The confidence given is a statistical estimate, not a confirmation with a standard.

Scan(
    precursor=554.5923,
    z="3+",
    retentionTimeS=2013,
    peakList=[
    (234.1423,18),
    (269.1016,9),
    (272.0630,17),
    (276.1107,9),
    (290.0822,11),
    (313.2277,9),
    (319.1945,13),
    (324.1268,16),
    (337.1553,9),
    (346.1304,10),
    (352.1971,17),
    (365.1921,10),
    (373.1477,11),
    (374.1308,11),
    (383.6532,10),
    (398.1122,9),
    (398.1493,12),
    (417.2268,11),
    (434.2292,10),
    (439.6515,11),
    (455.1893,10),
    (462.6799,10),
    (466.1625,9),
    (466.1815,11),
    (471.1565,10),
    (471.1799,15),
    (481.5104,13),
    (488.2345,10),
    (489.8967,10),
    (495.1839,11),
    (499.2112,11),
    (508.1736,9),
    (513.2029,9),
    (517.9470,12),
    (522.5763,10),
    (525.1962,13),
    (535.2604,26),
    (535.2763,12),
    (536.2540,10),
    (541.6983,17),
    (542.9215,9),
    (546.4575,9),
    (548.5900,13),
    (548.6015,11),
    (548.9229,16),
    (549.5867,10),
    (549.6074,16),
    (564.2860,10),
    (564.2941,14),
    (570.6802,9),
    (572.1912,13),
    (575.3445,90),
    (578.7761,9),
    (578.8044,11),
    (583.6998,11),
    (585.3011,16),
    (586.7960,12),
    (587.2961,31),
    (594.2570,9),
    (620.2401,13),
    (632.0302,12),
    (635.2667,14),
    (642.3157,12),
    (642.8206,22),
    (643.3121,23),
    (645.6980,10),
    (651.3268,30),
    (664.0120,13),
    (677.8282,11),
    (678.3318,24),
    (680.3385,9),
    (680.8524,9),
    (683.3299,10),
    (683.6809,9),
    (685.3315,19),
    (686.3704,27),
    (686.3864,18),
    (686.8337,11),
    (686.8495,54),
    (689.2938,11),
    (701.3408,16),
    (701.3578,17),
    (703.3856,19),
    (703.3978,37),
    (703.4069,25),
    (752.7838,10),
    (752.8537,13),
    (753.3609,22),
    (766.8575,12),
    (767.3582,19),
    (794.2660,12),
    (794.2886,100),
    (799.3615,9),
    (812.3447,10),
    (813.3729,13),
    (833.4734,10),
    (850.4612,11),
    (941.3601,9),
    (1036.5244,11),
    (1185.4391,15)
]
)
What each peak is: {"234.1423": "y2+", "575.3445": "y5+", "703.3978": "y6+", "352.1971": "y6++", "850.4612": "y7+", "1036.5244": "y9+", "587.2961": "y10++", "651.3268": "y11++", "686.8495": "y12++", "766.8575": "y13++", "290.0822": "b2+", "686.3704": "y6-NH3+", "417.2268": "y7-NH3++", "578.7761": "y10-NH3++", "642.3157": "y11-H2O++", "642.8206": "y11-NH3++", "677.8282": "y12-H2O++", "678.3318": "y12-NH3++", "471.1565": "b4-H2O+", "794.2886": "b7-H2O+", "941.3601": "b8-H2O+", "471.1799": "b8-H2O++", "1185.4391": "b10-NH3+", "548.5900": "precursor-H2O+++", "548.9229": "precursor-NH3+++", "324.1268": "int HGE", "767.3582": "y13++ iso1"}
Matches: {"EC[+57.0215]AQHGEFQDIISK": "99%"}
Modifications: carbamidomethylation on C2
Elemental formula: C70H108N20O25S
Monoisotopic mass: 1660.7515 Da
Bond coverage: 9 of 13
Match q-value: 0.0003
Source protein: 7,8-dihydro-6-hydroxymethylpterin dimethyltransferase (NEF87_003027, A0ABY6HT98)
Species: Candidatus Lokiarchaeum
Measured neutral mass: 1660.755 Da
Order not fixed by the main ion series: G6-E7, D10-I12, S13-K14

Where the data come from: Sampled organism(s): Candidatus Lokiarchaeum ossiferum. Sample conditions: material: formaldehyde-crosslinked cell lysate; treatment: anti-Lokiactin antibody pull-down; extract: immunoprecipitation, on-bead digest. The digesting enzyme was trypsin. Instrument of acquisition: timsTOF HT.